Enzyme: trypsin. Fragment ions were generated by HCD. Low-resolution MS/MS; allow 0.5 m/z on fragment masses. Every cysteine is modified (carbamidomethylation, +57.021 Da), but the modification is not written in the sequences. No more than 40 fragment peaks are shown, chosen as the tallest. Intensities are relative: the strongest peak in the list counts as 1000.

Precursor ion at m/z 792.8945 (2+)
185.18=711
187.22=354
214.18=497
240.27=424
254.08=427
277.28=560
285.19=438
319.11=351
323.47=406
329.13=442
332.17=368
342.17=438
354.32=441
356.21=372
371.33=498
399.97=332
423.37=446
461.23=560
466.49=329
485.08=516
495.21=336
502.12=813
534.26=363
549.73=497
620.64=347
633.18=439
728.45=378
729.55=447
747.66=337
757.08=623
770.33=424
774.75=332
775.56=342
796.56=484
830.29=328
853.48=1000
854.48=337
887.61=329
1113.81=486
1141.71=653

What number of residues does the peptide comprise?
Its length is 15 residues.

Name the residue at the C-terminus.
Residue: arginine (R).

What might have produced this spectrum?
ALEGTFLGGCLFSGR
ID confidence: very high

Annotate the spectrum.
y3 +SGR 319.11, y4 +F 466.49, y7 +GCL 796.56, y8 +G 853.48, y10 +FL 1113.81, b2 +AL 185.18, b4 +EG 371.33, y2-H2O 214.18, y8 iso1 854.48

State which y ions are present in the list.
y3, y4, y7, y8 and y10.

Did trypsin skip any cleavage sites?
The peptide contains none.

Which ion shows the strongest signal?
Peak at m/z 853.48, assigned y8: the last 8 residues (GGCLFSGR), charge 1+.